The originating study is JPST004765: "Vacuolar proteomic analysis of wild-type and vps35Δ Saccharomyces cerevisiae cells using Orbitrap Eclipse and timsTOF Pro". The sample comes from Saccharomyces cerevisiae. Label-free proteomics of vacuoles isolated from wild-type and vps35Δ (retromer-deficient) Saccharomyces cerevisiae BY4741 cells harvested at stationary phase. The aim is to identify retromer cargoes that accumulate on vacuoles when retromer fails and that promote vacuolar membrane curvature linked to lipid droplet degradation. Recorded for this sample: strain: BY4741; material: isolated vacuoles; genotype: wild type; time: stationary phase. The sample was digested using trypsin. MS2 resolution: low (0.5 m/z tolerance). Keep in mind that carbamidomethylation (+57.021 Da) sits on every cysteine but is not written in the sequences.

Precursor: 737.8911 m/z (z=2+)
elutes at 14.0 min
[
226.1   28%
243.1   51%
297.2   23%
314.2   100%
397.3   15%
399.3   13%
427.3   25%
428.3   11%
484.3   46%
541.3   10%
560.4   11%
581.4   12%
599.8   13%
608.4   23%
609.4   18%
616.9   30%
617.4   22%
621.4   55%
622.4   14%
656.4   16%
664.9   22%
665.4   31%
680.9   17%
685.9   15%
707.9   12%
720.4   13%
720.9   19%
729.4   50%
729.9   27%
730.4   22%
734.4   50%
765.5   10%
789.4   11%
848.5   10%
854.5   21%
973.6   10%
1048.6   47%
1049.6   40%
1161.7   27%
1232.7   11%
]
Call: NQALGGSLLHSHIQ (99%)
Formula: C63H103N21O20 | Calculated monoisotopic mass: 1473.7688 Da | Explained intensity: 63% | Bonds covered: 9 of 13 | From protein: Dolichyl-phosphate-mannose--protein mannosyltransferase 2 (PMT2, P31382) | Position in protein: 353-366 | Organism: Saccharomyces cerevisiae | Measured neutral mass: 1473.768 Da | Stretches of unproven order: S7-L8, H10-S11, H12-I13
Marked peaks: {"b2-NH3": 226.1, "b2": 243.1, "b3-NH3": 297.2, "b3": 314.2, "y3": 397.3, "a4": 399.3, "b4": 427.3, "y4 or b5": 484.3, "b6": 541.3, "y11(2+)": 581.4, "y12(2+)": 616.9, "y5": 621.4, "y5 isotope": 622.4, "b13(2+)": 664.9, "y13(2+)": 680.9, "y6": 734.4, "b9": 854.5, "b10-H2O or y9-H2O": 973.6, "y10": 1048.6, "y11": 1161.7, "y12": 1232.7}